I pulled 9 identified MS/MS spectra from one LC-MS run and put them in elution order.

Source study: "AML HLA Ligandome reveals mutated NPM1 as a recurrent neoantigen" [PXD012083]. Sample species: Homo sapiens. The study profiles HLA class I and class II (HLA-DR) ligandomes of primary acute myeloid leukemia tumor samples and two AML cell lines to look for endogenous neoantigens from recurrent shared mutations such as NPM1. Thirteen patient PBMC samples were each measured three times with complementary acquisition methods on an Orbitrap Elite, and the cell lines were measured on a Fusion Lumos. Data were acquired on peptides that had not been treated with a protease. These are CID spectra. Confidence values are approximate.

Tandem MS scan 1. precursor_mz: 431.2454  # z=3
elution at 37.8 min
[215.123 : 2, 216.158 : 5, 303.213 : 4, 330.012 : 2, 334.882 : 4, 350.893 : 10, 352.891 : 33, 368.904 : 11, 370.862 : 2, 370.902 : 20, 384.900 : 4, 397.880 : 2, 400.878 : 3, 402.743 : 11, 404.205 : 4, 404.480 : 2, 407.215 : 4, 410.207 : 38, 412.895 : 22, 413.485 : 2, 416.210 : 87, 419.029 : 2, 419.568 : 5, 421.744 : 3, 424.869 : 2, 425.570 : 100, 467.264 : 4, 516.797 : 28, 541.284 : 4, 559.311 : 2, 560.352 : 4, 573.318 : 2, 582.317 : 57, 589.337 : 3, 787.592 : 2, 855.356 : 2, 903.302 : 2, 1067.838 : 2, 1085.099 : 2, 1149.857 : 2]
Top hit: KMVEMLEKKR
Reliability: firm, 99%
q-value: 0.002
Taxon: Homo sapiens
Precursor neutral mass: 1290.714 Da
Assignments: 303.213 = y2; 216.158 = y3²⁺; 560.352 = y4; 402.743 = y6²⁺; 467.264 = y7²⁺; 516.797 = y8²⁺; 582.317 = y9²⁺; 559.311 = b9²⁺; 573.318 = y9-H2O²⁺; 425.570 = prec-NH3³⁺

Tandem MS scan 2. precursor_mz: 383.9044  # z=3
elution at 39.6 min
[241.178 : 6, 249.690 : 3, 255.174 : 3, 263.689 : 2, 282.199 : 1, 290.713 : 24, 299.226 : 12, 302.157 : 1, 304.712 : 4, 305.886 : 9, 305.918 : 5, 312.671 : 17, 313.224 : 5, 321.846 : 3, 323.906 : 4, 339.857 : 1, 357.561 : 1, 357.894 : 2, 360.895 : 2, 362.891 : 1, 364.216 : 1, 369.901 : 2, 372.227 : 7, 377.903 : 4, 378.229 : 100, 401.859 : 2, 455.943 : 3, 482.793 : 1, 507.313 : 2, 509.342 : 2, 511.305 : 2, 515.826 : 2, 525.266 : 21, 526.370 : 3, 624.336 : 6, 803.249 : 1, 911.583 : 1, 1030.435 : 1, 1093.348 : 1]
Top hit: KKVGIVGKYGT
Reliability: good, 90%
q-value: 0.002
Taxon: Homo sapiens
Precursor neutral mass: 1148.691 Da
Assignments: 525.266 = y5; 624.336 = y6; 312.671 = y6²⁺; 511.305 = y10²⁺; 526.370 = b5; 263.689 = b5²⁺; 313.224 = b6²⁺; 515.826 = b10²⁺; 509.342 = b5-NH3; 255.174 = b5-NH3²⁺; 304.712 = b6-NH3²⁺; 507.313 = b10-NH3²⁺; 377.903 = prec-H2O³⁺; 378.229 = prec-NH3³⁺

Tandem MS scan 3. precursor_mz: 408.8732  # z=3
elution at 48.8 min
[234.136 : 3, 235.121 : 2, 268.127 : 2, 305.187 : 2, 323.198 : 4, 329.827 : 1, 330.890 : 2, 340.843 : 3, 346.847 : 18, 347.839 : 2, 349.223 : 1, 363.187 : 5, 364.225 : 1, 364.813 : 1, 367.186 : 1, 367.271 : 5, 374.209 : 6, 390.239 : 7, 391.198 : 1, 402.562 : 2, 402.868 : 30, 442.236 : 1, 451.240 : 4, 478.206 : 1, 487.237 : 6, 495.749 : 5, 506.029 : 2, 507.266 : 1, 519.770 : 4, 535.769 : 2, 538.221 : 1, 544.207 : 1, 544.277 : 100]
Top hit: HPNEMVRRW
Reliability: good, 90%
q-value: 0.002
Taxon: Homo sapiens
Precursor neutral mass: 1223.598 Da
Assignments: 374.209 = y5²⁺; 495.749 = y7²⁺; 544.277 = y8²⁺; 363.187 = y8³⁺; 235.121 = b2; 478.206 = b4; 487.237 = y7-NH3²⁺; 535.769 = y8-NH3²⁺; 402.868 = prec-H2O³⁺

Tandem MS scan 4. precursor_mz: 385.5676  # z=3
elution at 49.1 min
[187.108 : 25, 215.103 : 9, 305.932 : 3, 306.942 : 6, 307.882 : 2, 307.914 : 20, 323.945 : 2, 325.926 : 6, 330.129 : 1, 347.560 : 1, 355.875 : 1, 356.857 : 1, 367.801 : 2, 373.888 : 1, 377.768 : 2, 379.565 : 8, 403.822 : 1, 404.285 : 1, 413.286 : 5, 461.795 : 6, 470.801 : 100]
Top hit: DVDAPRLLKK
Reliability: good, 90%
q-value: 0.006
Taxon: Homo sapiens
Precursor neutral mass: 1153.681 Da
Assignments: 377.768 = y6²⁺; 413.286 = y7²⁺; 470.801 = y8²⁺; 215.103 = b2; 330.129 = b3; 461.795 = y8-H2O²⁺; 187.108 = a2; 379.565 = prec-H2O³⁺

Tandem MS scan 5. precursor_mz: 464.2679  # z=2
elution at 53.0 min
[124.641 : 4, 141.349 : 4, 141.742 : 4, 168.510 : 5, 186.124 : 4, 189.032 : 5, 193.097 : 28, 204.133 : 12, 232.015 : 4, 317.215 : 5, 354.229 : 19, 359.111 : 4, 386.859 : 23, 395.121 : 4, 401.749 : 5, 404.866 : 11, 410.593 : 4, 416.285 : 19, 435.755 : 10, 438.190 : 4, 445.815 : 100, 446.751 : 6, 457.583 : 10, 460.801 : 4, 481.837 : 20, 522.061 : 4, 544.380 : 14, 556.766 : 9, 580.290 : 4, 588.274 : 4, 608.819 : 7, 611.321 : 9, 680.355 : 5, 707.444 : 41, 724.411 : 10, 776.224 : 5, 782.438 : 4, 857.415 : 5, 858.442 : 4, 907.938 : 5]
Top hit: GYYKVLGK
Reliability: firm, 99%
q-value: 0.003
Taxon: Homo sapiens
Precursor neutral mass: 926.521 Da
Assignments: 204.133 = y2; 317.215 = y3; 416.285 = y4; 544.380 = y5; 707.444 = y6; 354.229 = y6²⁺; 435.755 = y7²⁺; 611.321 = b5; 724.411 = b6; 186.124 = y2-H2O; 193.097 = a2

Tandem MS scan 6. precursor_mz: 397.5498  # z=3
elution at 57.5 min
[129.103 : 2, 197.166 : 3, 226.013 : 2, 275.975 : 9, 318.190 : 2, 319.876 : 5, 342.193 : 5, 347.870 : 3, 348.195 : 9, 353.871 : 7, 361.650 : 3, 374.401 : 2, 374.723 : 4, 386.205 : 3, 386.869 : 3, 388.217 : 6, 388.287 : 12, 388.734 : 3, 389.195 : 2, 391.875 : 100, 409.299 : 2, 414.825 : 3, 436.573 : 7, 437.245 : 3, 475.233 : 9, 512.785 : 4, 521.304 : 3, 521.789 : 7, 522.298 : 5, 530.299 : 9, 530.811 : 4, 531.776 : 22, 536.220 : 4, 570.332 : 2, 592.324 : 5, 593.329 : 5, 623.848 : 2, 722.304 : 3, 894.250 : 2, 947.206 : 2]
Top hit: KIVKWDRDM
Reliability: firm, 98%
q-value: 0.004
Taxon: Homo sapiens
Precursor neutral mass: 1189.628 Da
Assignments: 536.220 = y4; 722.304 = y5; 361.650 = y5²⁺; 475.233 = y7²⁺; 531.776 = y8²⁺; 521.304 = b8²⁺; 512.785 = b8-NH3²⁺; 391.875 = prec-NH3³⁺

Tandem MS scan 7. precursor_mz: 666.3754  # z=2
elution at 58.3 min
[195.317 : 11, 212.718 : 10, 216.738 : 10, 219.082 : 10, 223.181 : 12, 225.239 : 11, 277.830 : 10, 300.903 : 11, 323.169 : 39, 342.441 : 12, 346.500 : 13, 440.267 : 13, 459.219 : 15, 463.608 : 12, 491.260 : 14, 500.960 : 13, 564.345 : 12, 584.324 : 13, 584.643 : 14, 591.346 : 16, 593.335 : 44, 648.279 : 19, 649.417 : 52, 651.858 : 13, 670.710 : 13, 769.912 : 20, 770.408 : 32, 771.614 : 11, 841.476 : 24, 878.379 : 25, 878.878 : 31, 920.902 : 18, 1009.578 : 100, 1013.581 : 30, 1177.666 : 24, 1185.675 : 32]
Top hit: GPPAPAPRVAVTAQ
Reliability: good, 90%
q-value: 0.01
Taxon: Homo sapiens
Precursor neutral mass: 1330.736 Da
Assignments: 841.476 = y8; 1009.578 = y10; 1177.666 = y12; 323.169 = b4; 491.260 = b6; 1013.581 = b11; 1185.675 = b13; 593.335 = b13²⁺; 584.324 = b13-H2O²⁺

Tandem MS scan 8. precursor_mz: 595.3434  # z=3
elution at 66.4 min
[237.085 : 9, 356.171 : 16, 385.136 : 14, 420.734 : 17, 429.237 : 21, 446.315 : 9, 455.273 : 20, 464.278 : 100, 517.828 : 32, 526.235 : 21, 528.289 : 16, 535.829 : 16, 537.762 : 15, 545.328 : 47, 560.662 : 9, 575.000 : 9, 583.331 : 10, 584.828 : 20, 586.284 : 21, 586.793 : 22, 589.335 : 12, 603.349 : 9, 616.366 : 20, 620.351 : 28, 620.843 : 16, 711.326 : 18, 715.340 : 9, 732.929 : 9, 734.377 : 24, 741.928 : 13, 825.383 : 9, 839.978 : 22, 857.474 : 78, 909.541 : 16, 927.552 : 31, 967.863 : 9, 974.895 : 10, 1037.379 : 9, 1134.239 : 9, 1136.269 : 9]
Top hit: SSKPKETVPTLAPKTLS
Reliability: good, 90%
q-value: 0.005
Taxon: Homo sapiens
Precursor neutral mass: 1783.008 Da
Assignments: 545.328 = y5; 616.366 = y6; 927.552 = y9; 464.278 = y9²⁺; 857.474 = b8; 429.237 = b8²⁺; 528.289 = b10²⁺; 584.828 = b11²⁺; 620.351 = b12²⁺; 732.929 = b14²⁺; 909.541 = y9-H2O; 455.273 = y9-H2O²⁺; 589.335 = prec-H2O³⁺

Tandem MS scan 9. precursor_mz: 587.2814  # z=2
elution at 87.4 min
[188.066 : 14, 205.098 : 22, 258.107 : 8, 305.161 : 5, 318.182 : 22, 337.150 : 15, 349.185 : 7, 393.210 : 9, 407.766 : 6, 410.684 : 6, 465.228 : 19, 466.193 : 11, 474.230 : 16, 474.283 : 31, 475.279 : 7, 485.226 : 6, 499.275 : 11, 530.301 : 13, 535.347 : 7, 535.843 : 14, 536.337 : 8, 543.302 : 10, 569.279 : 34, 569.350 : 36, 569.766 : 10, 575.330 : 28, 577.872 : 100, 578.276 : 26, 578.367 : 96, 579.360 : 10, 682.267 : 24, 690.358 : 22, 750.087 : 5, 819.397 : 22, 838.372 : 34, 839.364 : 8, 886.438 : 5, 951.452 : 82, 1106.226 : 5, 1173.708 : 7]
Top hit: EPQEDTRLW
Reliability: firm, 99%
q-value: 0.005
Taxon: Homo sapiens
Precursor neutral mass: 1172.548 Da
Assignments: 205.098 = y1; 318.182 = y2; 474.283 = y3; 575.330 = y4; 690.358 = y5; 819.397 = y6; 474.230 = y7²⁺; 465.228 = y7-H2O²⁺; 337.150 = b3-H2O; 466.193 = b4-H2O; 682.267 = b6-H2O; 838.372 = b7-H2O; 839.364 = b7-NH3; 951.452 = b8-H2O; 578.276 = prec-H2O²⁺; 258.107 = int. QE